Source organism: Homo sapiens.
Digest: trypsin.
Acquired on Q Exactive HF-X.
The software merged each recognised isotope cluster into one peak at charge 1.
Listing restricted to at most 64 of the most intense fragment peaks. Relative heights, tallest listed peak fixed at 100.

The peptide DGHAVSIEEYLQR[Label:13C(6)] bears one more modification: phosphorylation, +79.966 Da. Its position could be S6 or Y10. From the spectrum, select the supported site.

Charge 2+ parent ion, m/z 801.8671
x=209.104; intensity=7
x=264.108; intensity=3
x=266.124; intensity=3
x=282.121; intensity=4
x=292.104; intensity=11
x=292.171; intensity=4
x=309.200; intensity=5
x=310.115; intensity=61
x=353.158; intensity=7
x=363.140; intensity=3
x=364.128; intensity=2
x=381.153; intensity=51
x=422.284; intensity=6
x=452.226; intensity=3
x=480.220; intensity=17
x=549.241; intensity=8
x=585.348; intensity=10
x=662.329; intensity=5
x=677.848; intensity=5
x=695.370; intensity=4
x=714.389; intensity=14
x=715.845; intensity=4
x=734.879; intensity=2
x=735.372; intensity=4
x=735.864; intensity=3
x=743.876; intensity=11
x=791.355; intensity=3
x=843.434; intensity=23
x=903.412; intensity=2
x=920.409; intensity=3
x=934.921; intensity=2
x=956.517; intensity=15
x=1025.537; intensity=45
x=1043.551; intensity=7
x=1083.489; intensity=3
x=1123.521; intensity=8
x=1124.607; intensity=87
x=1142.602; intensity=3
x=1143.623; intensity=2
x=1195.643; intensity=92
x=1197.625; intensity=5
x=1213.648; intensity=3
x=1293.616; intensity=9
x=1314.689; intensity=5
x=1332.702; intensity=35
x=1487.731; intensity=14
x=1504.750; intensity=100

The position is S6, as in DGHAVS[Phospho]IEEYLQR[Label:13C(6)]. The ions y5 at 714.389, y6 at 843.434 and y7 at 956.517 fit S6 and not Y10.

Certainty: confident, 99%
Fragment assignments: 1195.643 y10-H3PO4 | 1124.607 y9-H3PO4 | 310.115 b3 | 381.153 b4 | 1025.537 y8-H3PO4 | 1332.702 y11-H3PO4 | 843.434 y6 | 480.220 b5 | 956.517 y7 | 714.389 y5 | 292.104 b3-H2O | 585.348 y4 | 1293.616 y10 | 549.241 b6-H3PO4 | 1123.521 y8 | 353.158 a4 | 209.104 int. HA | 422.284 y3 | 662.329 b7-H3PO4 | 309.200 y2 | 715.845 y11++ | 695.370 y12-H3PO4++ | 282.121 a3 | 292.171 y2-NH3 | 363.140 b4-H2O | 266.124 int. GHA | 1083.489 b10-H3PO4 | 452.226 a5 | 920.409 b9-H3PO4